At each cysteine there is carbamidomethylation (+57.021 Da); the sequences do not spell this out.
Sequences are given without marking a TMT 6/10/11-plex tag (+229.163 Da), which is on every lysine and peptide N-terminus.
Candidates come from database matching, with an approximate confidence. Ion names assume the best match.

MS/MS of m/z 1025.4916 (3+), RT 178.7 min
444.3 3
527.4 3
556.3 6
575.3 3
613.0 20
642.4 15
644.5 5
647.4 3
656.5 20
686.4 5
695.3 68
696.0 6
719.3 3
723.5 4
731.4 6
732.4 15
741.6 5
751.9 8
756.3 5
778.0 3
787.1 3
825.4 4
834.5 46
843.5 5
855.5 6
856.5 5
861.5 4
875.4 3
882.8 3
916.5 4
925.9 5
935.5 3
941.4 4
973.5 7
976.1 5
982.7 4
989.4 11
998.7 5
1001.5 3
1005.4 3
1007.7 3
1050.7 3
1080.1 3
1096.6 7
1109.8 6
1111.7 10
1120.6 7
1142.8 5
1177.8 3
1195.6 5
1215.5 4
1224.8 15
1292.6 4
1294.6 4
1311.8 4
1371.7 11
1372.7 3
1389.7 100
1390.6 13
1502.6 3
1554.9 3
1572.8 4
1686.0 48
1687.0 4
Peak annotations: [(644.5, "y6"), (731.4, "y7"), (916.5, "y9"), (973.5, "y10"), (1120.6, "y11"), (1292.6, "y13"), (1389.7, "y14"), (695.3, "y14^2"), (751.9, "y15^2"), (925.9, "y18^2"), (982.7, "y19^2"), (527.4, "b3"), (642.4, "b4"), (998.7, "b8"), (1111.7, "b9"), (1224.8, "b10"), (613.0, "b10^2"), (1311.8, "b11"), (656.5, "b11^2"), (1572.8, "b13"), (1686.0, "b14"), (843.5, "b14^2"), (1080.1, "b19^2"), (1371.7, "y14-18"), (686.4, "y14-18^2"), (1554.9, "b13-18"), (834.5, "b14-18^2"), (1390.6, "y14 isotope"), (1687.0, "b14 isotope")]
Suggested sequence: SPLDPDSGLLSCTLPN(deam)GFGGQSGPEGER (firm)
PTMs: deamidation on N16 | Backbone bonds with an ion: 14 of 27 | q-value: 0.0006 | Protein's organism: Homo sapiens | Precursor neutral mass: 3073.453 Da

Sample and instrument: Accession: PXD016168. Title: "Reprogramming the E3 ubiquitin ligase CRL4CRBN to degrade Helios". The sample was sourced from Homo sapiens. Experimental condition: run type: fraction series; strain: Jurkat; material: cells; health: T-cell acute lymphoblastic leukemia cell line; time: 4 hours; tmt channels: vehicle (DMSO) x3, ALV1 1 µM, ALV2 1 µM; fraction: 20. Digestion enzyme: trypsin. How were the spectra acquired? On Orbitrap Fusion Lumos, using CID. Expect fragment mass errors of up to 0.5 m/z.